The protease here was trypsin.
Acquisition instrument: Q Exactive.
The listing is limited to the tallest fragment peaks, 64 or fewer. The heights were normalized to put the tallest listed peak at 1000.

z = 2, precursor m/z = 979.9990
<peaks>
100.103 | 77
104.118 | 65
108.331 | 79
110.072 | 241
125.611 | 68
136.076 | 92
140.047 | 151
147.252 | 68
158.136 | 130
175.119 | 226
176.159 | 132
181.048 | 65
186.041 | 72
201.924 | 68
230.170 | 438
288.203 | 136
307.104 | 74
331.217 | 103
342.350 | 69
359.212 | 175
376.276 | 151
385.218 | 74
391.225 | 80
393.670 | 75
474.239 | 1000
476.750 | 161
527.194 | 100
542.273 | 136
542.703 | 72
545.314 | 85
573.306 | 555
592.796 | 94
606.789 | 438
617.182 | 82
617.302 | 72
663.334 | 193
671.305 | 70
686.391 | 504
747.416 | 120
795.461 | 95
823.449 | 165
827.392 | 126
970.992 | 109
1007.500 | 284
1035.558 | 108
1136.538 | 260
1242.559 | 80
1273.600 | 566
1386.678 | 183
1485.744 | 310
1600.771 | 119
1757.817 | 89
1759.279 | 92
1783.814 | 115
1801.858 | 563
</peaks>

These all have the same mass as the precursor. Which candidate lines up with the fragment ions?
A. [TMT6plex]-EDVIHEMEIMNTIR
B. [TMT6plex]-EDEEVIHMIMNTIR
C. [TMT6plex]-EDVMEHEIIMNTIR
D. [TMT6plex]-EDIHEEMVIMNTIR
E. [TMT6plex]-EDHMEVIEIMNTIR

(A)
Count of matched b and y ions: 17 for A, 9 for B, 11 for C, 9 for D and 10 for E.

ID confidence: 99%
Matched peaks:
mz,ion
474.24,b(2)
1273.60,y(10)
573.31,b(3)
686.39,b(4)
606.79,b(8)++
230.17,intact tag
1485.74,y(12)
1007.50,y(8)
1136.54,y(9)
110.07,Imm-H
175.12,y(1)
663.33,b(9)++
1386.68,y(11)
359.21,b(1)
823.45,b(5)
288.20,y(2)
542.27,b(7)++
827.39,b(12)-H2O++
747.42,y(6)
1600.77,y(13)
970.99,parent-H2O++
331.22,a(1)
527.19,int(HEME)
545.31,a(3)
617.30,y(5)-NH3